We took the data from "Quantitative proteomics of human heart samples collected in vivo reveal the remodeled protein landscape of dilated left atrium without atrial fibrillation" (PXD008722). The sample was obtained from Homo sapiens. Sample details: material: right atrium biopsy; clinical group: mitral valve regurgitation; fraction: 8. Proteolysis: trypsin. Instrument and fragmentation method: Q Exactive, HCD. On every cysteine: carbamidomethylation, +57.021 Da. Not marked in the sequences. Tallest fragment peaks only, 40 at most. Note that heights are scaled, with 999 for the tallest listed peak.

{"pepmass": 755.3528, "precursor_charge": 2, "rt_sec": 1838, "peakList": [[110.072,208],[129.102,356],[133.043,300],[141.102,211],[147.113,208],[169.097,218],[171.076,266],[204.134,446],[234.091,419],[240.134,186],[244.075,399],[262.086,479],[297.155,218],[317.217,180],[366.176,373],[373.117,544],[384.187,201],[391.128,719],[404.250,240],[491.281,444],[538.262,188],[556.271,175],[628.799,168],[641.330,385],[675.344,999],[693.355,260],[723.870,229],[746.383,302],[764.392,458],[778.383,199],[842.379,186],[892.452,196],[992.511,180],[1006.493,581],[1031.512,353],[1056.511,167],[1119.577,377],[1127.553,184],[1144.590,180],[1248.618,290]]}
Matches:
1) CTELNQAW(ox)SSLGK (confidence 90%)
Modified residues: oxidation on W8
Calculated mass: 1508.6929 Da
Precursor error: -1.3 ppm
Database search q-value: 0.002
Taxon: Homo sapiens
Measured neutral mass: 1508.691 Da
Residues whose order the peaks leave open: C1-T2
Fragment assignments:
391.13: b3
1006.49: y9
373.12: b3-H2O
262.09: b2
764.39: y7
204.13: y2
491.28: y5
234.09: a2
244.08: b2-H2O
1119.58: y10
129.10: y1-H2O
746.38: y7-H2O
133.04: a1
1248.62: y11
693.36: y6
404.25: y4
147.11: y1
892.45: y8
317.22: y3